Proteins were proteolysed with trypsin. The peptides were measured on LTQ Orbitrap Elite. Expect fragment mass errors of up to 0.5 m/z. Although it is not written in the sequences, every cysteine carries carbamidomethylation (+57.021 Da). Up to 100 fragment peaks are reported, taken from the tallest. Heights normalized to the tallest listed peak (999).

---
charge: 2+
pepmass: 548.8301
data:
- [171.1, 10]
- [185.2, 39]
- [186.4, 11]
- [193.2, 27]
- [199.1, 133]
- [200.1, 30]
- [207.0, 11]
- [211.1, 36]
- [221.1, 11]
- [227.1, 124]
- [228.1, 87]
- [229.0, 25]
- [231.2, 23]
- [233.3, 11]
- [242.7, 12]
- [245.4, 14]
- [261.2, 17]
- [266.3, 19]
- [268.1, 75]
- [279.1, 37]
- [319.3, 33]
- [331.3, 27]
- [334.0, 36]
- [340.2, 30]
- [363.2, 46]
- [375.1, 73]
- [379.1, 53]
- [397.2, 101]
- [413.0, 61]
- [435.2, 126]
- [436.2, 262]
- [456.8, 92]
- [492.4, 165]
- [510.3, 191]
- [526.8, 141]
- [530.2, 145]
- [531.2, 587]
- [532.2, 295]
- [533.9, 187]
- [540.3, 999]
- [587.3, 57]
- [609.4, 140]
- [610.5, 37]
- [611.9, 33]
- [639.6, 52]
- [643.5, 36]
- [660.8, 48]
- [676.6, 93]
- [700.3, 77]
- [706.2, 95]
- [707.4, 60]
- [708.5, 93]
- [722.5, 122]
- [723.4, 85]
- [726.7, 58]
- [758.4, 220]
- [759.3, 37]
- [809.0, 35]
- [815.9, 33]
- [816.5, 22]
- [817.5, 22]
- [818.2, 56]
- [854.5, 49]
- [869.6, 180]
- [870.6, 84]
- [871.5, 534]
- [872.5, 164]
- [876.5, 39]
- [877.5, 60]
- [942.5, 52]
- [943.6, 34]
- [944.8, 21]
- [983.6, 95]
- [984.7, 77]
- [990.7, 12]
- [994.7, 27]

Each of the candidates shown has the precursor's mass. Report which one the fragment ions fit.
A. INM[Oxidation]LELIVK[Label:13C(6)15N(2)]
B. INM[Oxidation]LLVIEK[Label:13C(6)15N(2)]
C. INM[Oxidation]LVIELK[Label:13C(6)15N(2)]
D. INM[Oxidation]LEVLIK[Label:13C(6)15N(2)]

Choice C (INM[Oxidation]LVIELK[Label:13C(6)15N(2)]).

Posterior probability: 0.99
Fragment matches: 211.1 is b2-NH3, 268.1 is y2, 375.1 is b3, 397.2 is y3, 435.2 is y7^2, 492.4 is y8^2 or y4-H2O, 510.3 is y4, 540.3 is precursor-H2O^2, 587.3 is b5, 609.4 is y5, 610.5 is y5 iso1, 700.3 is b6, 722.5 is y6, 869.6 is y7, 870.6 is y7 iso1, 942.5 is b8, 943.6 is b8 iso1, 983.6 is y8